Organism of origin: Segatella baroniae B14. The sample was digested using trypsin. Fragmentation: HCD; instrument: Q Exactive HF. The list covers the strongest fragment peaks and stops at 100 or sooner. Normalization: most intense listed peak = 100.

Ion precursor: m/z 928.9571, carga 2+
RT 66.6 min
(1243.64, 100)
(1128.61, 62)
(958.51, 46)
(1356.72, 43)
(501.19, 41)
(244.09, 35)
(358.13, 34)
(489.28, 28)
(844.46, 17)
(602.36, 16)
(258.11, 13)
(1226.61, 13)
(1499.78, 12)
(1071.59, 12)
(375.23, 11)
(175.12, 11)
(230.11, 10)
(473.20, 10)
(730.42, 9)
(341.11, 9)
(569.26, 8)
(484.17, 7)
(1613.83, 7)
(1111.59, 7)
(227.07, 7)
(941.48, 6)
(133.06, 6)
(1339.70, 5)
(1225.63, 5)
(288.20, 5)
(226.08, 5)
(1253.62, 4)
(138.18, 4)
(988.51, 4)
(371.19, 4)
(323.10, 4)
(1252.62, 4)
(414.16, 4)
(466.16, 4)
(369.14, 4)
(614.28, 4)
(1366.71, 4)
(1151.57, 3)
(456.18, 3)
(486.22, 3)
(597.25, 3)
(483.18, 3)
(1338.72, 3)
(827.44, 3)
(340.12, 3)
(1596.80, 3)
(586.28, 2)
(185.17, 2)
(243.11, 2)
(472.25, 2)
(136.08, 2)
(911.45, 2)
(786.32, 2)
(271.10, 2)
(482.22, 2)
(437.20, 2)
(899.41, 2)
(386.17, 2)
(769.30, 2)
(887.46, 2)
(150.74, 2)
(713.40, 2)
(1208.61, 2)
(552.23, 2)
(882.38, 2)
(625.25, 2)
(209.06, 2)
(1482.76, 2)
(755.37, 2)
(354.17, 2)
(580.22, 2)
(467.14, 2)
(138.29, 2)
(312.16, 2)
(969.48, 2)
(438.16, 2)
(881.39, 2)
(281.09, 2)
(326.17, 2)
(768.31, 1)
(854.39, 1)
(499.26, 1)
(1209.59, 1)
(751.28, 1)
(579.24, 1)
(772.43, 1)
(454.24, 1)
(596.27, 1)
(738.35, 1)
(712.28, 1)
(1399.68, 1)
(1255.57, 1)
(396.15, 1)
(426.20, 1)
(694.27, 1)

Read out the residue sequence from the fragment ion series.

The precursor at m/z 928.9571, charge 2+, has a neutral mass of 1855.900 Da.

y series from the C-terminal end, starting value H2O + H+ (19.018):
y1 175.12: +156.10 = R
y2 288.20: +113.08 = L/I
y3 375.23: +87.03 = S
y4 489.28: +114.05 = N
y5 602.36: +113.08 = L/I
y6 730.42: +128.06 = Q
y7 844.46: +114.04 = N
y8 958.51: +114.05 = N
y9 1071.59: +113.08 = L/I
y10 1128.61: +57.02 = G
y11 1243.64: +115.03 = D
y12 1356.72: +113.08 = L/I
y13 1499.78: +143.06 = E(+14.02)
y14 1613.83: +114.05 = N
Spacing between the final y ion and MH+: 243.08 = tentatively D + Q, or E + N, order unknown

b series, reading in from the N-terminus, initial value a proton (1.007):
b2 244.09: +243.08 = tentatively D + Q, or E + N, or G + W, order unknown
b3 358.13: +114.04 = N
b4 501.19: +143.06 = E(+14.02)
b5 614.28: +113.09 = L/I
b7 786.32: +172.04 = tentatively D + G, order unknown
b8 899.41: +113.09 = L/I

Sequence with mass gaps: <243.08>NE[+14.0157]LDGLNNQLNSLR. Leu and Ile weigh the same, so both are written L.

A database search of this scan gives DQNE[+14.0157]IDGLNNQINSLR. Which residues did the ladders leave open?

243.08 Da is DQ, whose residues add up to 243.086.
The whole peptide comes to 1855.902 Da, against 1855.900 measured.

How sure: 90%
What each peak is: y1 175.12, y2 288.20, y3 375.23, y4 489.28, y5 602.36, y6 730.42, y7 844.46, y8 958.51, y9 1071.59, y10 1128.61, y11 1243.64, y12 1356.72, y13 1499.78, y14 1613.83, b2 244.09, b3 358.13, b4 501.19, b5 614.28, b7 786.32, b8 899.41, y4-NH3 472.25, y7-NH3 827.44, y8-NH3 941.48, y10-NH3 1111.59, y11-H2O 1225.63, y11-NH3 1226.61, y12-H2O 1338.72, y12-NH3 1339.70, y13-NH3 1482.76, y14-NH3 1596.80, b2-H2O 226.08, b2-NH3 227.07, b3-H2O 340.12, b3-NH3 341.11, b4-H2O 483.18, b4-NH3 484.17, b5-H2O 596.27, b5-NH3 597.25, b6-NH3 712.28, b7-H2O 768.31, b7-NH3 769.30, b8-H2O 881.39, b8-NH3 882.38, a4 473.20, a5 586.28, internal NE[+14.0157]-CO 230.11, internal QN 243.11, internal NE[+14.0157] 258.11, internal NE[+14.0157]I 371.19, internal QNE[+14.0157] 386.17, internal NE[+14.0157]ID 486.22